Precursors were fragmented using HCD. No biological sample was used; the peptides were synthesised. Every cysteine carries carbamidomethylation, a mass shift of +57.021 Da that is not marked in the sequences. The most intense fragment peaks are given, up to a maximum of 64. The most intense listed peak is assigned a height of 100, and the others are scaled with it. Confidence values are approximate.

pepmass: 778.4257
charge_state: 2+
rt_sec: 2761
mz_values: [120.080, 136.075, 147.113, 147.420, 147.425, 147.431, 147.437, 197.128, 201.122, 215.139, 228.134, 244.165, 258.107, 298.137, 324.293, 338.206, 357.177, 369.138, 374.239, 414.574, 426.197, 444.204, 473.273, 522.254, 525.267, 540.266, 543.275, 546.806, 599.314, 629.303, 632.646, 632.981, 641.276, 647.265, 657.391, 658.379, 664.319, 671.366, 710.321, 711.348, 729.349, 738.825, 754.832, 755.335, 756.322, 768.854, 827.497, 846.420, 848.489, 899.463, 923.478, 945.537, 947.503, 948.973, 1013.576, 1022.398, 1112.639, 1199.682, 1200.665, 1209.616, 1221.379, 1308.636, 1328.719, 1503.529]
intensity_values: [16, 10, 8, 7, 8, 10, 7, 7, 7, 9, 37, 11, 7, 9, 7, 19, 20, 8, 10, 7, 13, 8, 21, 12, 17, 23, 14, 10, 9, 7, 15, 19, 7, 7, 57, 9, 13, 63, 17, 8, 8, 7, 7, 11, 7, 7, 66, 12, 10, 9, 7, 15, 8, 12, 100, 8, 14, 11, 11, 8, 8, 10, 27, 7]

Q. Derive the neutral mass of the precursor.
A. First m/z − 1.00728, then × 2: 1554.837 Da.

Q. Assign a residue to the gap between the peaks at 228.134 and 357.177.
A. Gap of 129.043 observed, consistent with residue mass 129.043 for glutamate (E).

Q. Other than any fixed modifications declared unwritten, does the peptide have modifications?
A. No, none to report.

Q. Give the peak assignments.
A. 147.113 y1, 374.239 y3, 657.391 y6, 827.497 y8, 1013.576 y9, 1112.639 y10, 1199.682 y11, 1328.719 y12, 228.134 b2, 357.177 b3, 444.204 b4, 543.275 b5, 729.349 b6, 899.463 b8, 426.197 b4-H2O, 525.267 b5-H2O, 711.348 b6-H2O, 258.107 int QE

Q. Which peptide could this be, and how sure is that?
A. VQESVWGLPSVVQK 0.99

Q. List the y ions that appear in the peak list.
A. y1, y3, y6, y8, y9, y10, y11 and y12.

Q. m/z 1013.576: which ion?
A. m/z 1013.576: y9, the last 9 residues (WGLPSVVQK), charge 1+.